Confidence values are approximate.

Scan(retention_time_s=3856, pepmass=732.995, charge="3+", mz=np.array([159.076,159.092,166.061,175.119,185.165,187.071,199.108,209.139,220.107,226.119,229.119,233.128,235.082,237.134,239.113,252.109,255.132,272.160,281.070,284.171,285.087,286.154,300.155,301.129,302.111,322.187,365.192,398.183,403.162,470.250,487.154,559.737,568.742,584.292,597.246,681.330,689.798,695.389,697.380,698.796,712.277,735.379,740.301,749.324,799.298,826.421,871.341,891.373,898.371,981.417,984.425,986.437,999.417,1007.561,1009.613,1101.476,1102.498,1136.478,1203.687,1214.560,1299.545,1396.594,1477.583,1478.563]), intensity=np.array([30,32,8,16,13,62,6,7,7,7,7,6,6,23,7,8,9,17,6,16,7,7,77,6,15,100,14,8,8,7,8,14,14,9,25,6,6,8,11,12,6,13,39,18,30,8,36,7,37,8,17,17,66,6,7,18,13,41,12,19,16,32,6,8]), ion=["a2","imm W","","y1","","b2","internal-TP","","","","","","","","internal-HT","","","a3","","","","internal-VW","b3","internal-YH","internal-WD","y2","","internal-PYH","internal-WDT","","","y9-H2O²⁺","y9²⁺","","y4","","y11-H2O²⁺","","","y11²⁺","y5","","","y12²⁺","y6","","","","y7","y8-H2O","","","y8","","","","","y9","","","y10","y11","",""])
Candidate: DALVWDTPYHTVSDC(+57.02)DFR (0.99)
Modified residues: carbamidomethylation on C15 | Molecular formula: C97H137N25O32S | Intensity explained: 63% | Order not fixed by the main ion series: D1-A2, V4-D6, C15-D16
Likely interfering peptide: VHQMEDMILDC(+57.02)ELNWHK [z=3] - b2 237.134, y2 284.171, b3 365.192, y3 470.250, y4 584.292, y5 697.380, b6 740.301, y6 826.421, b7 871.341, b8 984.425, y8 1101.476, y9 1214.560

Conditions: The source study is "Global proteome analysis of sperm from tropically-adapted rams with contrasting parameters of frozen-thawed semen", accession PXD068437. Material from Ovis aries was analysed. Experimental condition: strain: hair sheep. Cleavage enzyme: trypsin. Note that the instrument was Q Exactive Plus.